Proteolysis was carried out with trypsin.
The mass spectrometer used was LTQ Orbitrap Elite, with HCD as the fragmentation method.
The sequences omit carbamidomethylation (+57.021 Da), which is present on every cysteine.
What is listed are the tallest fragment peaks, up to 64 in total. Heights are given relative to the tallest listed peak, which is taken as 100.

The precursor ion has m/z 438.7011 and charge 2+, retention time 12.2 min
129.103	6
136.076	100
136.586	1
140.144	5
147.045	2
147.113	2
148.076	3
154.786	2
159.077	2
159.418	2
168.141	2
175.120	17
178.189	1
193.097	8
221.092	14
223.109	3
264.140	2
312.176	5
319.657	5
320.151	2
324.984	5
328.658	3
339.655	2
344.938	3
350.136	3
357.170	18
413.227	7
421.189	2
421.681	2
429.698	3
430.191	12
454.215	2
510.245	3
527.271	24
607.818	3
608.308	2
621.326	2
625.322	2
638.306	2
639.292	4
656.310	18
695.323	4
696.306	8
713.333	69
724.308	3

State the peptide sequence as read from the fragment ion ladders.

The precursor sits at m/z 438.7011 with charge 2+, so the neutral mass is 875.388 Da.

y ions, from the C-terminus, starting at water plus a proton (19.018):
y1 175.120: +156.102 = R
y2 312.176: +137.056 = H
y3 413.227: +101.051 = T
y4 527.271: +114.044 = N
y5 656.310: +129.039 = E
y6 713.333: +57.023 = G
MH+ minus the last y ion: 163.06 = Y

Here is the b series, read from the N-terminus and starting from a proton (1.007):
b2 221.092: +220.085 = a gap that could be G + Y
b3 350.136: +129.044 = E

With a calculated mass of 875.389 Da, YGENTHR is the matched peptide.

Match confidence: 0.99
Identified fragments: immonium Y 136.076 | y1 175.120 | a2 193.097 | b2 221.092 | y4(2+) 264.140 | y2 312.176 | y5-18(2+) 319.657 | y5-17(2+) 320.151 | y5(2+) 328.658 | b3 350.136 | y6(2+) 357.170 | y3 413.227 | p-18(2+) 429.698 | p-17(2+) 430.191 | y4-17 510.245 | y4 527.271 | y5-18 638.306 | y5-17 639.292 | y5 656.310 | y6-18 695.323 | y6-17 696.306 | y6 713.333